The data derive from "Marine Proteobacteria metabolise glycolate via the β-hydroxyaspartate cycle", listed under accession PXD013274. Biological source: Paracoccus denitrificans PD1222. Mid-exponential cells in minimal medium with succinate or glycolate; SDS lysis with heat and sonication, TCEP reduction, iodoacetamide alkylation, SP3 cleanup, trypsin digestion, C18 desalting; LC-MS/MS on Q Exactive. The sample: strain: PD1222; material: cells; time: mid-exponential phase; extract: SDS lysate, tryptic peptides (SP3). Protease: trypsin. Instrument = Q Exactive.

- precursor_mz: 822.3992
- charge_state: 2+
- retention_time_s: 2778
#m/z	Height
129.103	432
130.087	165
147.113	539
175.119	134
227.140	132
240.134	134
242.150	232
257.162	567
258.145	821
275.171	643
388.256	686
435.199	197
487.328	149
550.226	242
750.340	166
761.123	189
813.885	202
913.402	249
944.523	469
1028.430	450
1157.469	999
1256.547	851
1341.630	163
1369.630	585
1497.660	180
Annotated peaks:
1157.469 → b9
1256.547 → b10
258.145 → y2-NH3
388.256 → y3
275.171 → y2
1369.630 → b11
257.162 → y2-H2O
147.113 → y1
1028.430 → b8
129.103 → y1-H2O
913.402 → b7
550.226 → b4
242.150 → internal LQ
813.885 → prec-NH3(2+)
435.199 → b3
750.340 → b6
130.087 → y1-NH3
1341.630 → a11
487.328 → y4
Assignment: RYDDVTYDEVLQK 0.99
Calculated monoisotopic mass: 1642.7839 Da | Bonds covered: 9 of 12 | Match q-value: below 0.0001 | Taxon: Paracoccus denitrificans | Neutral mass: 1642.784 Da